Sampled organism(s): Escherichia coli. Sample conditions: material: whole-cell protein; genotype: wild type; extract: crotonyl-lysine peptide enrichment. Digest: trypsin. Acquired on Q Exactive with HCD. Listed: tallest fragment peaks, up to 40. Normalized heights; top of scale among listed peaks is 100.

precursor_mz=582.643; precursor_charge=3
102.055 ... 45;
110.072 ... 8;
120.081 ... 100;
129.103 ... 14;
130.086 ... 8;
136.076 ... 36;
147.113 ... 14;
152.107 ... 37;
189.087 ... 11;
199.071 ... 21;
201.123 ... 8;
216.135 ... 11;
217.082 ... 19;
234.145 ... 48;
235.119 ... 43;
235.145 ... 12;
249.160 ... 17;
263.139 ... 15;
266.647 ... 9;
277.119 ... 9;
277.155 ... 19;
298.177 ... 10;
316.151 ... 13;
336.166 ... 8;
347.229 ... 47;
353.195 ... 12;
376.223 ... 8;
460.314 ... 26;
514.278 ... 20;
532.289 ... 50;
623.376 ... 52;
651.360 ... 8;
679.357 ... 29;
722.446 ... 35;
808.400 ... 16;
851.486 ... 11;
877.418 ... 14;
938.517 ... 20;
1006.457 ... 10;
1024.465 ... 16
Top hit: PHTK[Crotonyl]FESEVYILSK
Chance of being right: 90%
Next best: none
Mods: crotonylation on K4
Calculated monoisotopic mass: 1744.9036 Da
Protein match: Elongation factor Tu (tufA, P0A6N3)
Species: Escherichia coli
Observed mass: 1744.907 Da
Order taken from the database: P1-H2
Ions assigned: 120.081 Imm-F, 623.376 y5, 532.289 b4, 234.145 y2, 347.229 y3, 102.055 Imm-E, 235.119 b2, 136.076 Imm-Y, 722.446 y6, 679.357 b5, 460.314 y4, 199.071 int ES-H2O, 938.517 y8, 514.278 b4-H2O, 217.082 int ES, 277.155 int YI, 249.160 int YI-CO, 1024.465 b8, 808.400 b6, 263.139 int VY, 877.418 b7-H2O, 129.103 y1-H2O, 147.113 y1, 316.151 int SEV, 235.145 int VY-CO, 216.135 y2-H2O, 851.486 y7, 189.087 int ES-CO, 298.177 int TK[Crotonyl], 1006.457 b8-H2O, 277.119 int FE, 266.647 b4++, 376.223 int VYI, 651.360 a5, 130.086 y1-NH3, 201.123 int LS, 336.166 b3, 110.072 Imm-H